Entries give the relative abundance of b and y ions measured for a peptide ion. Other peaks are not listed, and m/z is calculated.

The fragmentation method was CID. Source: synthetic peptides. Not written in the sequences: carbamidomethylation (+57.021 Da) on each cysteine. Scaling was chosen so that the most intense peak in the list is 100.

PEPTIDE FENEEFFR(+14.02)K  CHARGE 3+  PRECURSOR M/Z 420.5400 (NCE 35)
492.251 (I=100) <y7++>
556.772 (I=53) <y8++>
306.187 (I=17) <y4++>
277.118 (I=12) <b2>
370.708 (I=4) <y5++>
464.298 (I=3) <y3>
611.366 (I=3) <y4>
520.204 (I=2) <b4>
649.246 (I=2) <b5>
740.409 (I=2) <y5>
435.229 (I=1) <y6++>

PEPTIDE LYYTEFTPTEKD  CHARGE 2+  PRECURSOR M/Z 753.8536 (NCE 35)
589.283 (I=100) <y5>
837.399 (I=63) <y7>
1230.552 (I=63) <y10>
690.330 (I=59) <y6>
1067.489 (I=44) <y9>
918.424 (I=39) <b7>
817.377 (I=30) <b6>
615.780 (I=29) <y10++>
966.441 (I=29) <y8>
670.308 (I=18) <b5>
1245.567 (I=18) <b10>
277.155 (I=17) <b2>
440.218 (I=11) <b3>
541.266 (I=10) <b4>
262.140 (I=7) <y2>
697.312 (I=6) <y11++>
391.182 (I=4) <y3>
492.230 (I=3) <y4>
1116.525 (I=3) <b9>
687.335 (I=2) <b11++>
1015.477 (I=1) <b8>
1393.616 (I=1) <y11>

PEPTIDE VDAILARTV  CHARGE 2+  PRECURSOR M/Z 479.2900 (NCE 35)
559.356 (I=100) <y5>
446.272 (I=64) <y4>
399.224 (I=42) <b4>
512.308 (I=33) <b5>
743.477 (I=26) <y7>
286.140 (I=20) <b3>
375.235 (I=20) <y3>
420.751 (I=20) <b8++>
739.446 (I=19) <b7>
215.103 (I=15) <b2>
672.440 (I=14) <y6>
840.494 (I=12) <b8>
583.345 (I=11) <b6>
219.134 (I=10) <y2>
372.242 (I=7) <y7++>
429.756 (I=4) <y8++>
858.504 (I=3) <y8>
370.227 (I=2) <b7++>

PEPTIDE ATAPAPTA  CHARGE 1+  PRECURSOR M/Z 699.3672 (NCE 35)
456.245 (I=100) <y5>
288.155 (I=36) <y3>
527.282 (I=23) <y6>
412.219 (I=17) <b5>
610.320 (I=14) <b7>
509.272 (I=2) <b6>
341.182 (I=1) <b4>

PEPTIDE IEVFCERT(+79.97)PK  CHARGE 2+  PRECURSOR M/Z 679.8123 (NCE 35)
1017.422 (I=100) <y7>
558.749 (I=92) <y8++>
509.215 (I=51) <y7++>
581.281 (I=38) <y4>
244.166 (I=37) <y2>
243.134 (I=20) <b2>
1115.459 (I=20) <b8>
649.301 (I=17) <b5>
623.270 (I=16) <y9++>
870.354 (I=15) <y6>
342.202 (I=14) <b3>
934.445 (I=12) <b7>
1116.491 (I=12) <y8>
489.271 (I=8) <b4>
778.344 (I=8) <b6>
425.180 (I=4) <y3>
435.681 (I=4) <y6++>
467.726 (I=4) <b7++>
606.760 (I=4) <b9++>
710.323 (I=4) <y5>
1212.512 (I=2) <b9>

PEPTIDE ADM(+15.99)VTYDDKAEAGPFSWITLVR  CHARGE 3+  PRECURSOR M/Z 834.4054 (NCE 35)
812.313 (I=100) <b7>
1035.021 (I=69) <y18++>
559.821 (I=65) <y9++>
787.482 (I=55) <y6>
1118.636 (I=52) <y9>
1007.449 (I=49) <b18++>
874.515 (I=40) <y7>
984.497 (I=38) <y17++>
601.403 (I=36) <y5>
1114.514 (I=31) <b20++>
1164.049 (I=31) <b21++>
488.319 (I=30) <y4>
692.290 (I=30) <b13++>
1084.555 (I=29) <y19++>
588.332 (I=27) <y10++>
814.351 (I=27) <b15++>
1383.573 (I=27) <b13>
857.867 (I=25) <b16++>
1175.657 (I=25) <y10>
950.907 (I=23) <b17++>
1057.972 (I=23) <b19++>
902.965 (I=19) <y16++>
1326.552 (I=19) <b12>
623.851 (I=18) <y11++>
697.286 (I=18) <b6>
1255.515 (I=18) <b11>
663.780 (I=17) <b12++>
740.817 (I=17) <b14++>
1158.073 (I=17) <y20++>
563.740 (I=15) <b10++>
688.372 (I=14) <y12++>
845.452 (I=14) <y15++>
1126.472 (I=14) <b10>
387.271 (I=13) <y3>
628.261 (I=13) <b11++>
723.891 (I=13) <y13++>
534.223 (I=12) <b5>
1021.583 (I=12) <y8>
1246.694 (I=11) <y11>
274.187 (I=10) <y2>
433.175 (I=8) <b4>
927.340 (I=8) <b8>
528.221 (I=7) <b9++>
1055.435 (I=6) <b9>
334.107 (I=5) <b3>
511.295 (I=5) <y8++>
437.761 (I=4) <y7++>
394.245 (I=2) <y6++>
1375.737 (I=1) <y12>

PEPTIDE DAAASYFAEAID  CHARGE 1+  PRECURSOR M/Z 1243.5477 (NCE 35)
1110.510 (I=100) <b11>
997.426 (I=58) <b10>
926.389 (I=19) <b9>
797.346 (I=6) <b8>
726.309 (I=5) <b7>
665.314 (I=3) <y6>
579.241 (I=2) <b6>
1128.521 (I=2) <y11>
828.377 (I=1) <y7>
915.409 (I=1) <y8>